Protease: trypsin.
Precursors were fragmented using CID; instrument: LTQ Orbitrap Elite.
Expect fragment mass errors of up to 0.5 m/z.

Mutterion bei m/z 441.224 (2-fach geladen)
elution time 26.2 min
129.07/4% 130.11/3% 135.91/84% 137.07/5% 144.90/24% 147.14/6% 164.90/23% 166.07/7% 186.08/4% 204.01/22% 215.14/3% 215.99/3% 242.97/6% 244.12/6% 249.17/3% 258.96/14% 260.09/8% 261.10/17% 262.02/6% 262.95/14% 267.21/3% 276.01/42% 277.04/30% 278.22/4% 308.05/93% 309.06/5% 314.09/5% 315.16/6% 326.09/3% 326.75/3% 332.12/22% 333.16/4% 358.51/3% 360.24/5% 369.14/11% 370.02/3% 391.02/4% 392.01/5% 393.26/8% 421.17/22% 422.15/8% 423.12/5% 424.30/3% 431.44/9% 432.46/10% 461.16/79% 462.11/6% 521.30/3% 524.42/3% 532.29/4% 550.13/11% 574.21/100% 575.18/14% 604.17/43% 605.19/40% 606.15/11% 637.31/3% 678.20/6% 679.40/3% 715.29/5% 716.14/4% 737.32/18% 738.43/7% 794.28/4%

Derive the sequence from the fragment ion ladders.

A precursor at m/z 441.224 with charge 2+ means a neutral mass of 880.433 Da.

Stepping through the y ions from the C-terminus, beginning from water plus a proton (19.018):
y1 147.14: +128.12 = K/Q
y2 204.01: +56.87 = G
y3 332.12: +128.11 = K/Q
y4 461.16: +129.04 = E
y5 574.21: +113.05 = L/I
y6 737.32: +163.11 = Y
y7 794.28: +56.96 = G
Gap between the last y ion and the whole peptide (MH+): 87.16 = S

b series (read from the N-terminus; start 1.007, a proton):
b2 144.90: +143.89 = possibly G + S
b3 308.05: +163.15 = Y
b4 421.17: +113.12 = L/I
b5 550.13: +128.96 = E
b6 678.20: +128.07 = K/Q
Gap from the last b ion to MH+ - H2O: 185.23 = possibly A + N, or G + K/Q

The peptide in the match is SGYLEQGK, at 880.429 Da by calculation. Telling L from I or K from Q takes more than these masses.

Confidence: 99%
Explained peaks:
y1 +K	147.14
y2 +G	204.01
y3 +Q	332.12
y4 +E	461.16
y5 +L	574.21
y6 +Y	737.32
y6++	369.14
y7 +G	794.28
b2 +SG	144.90
b3 +Y	308.05
b4 +L	421.17
b5 +E	550.13
b6 +Q	678.20
y1-H2O	129.07
y2-H2O	186.08
y3-H2O	314.09
y3-NH3	315.16
parent-H2O++	432.46
imm. Y	135.91
b4 13C	422.15
y4 13C	462.11
y5 13C	575.18
y6 13C	738.43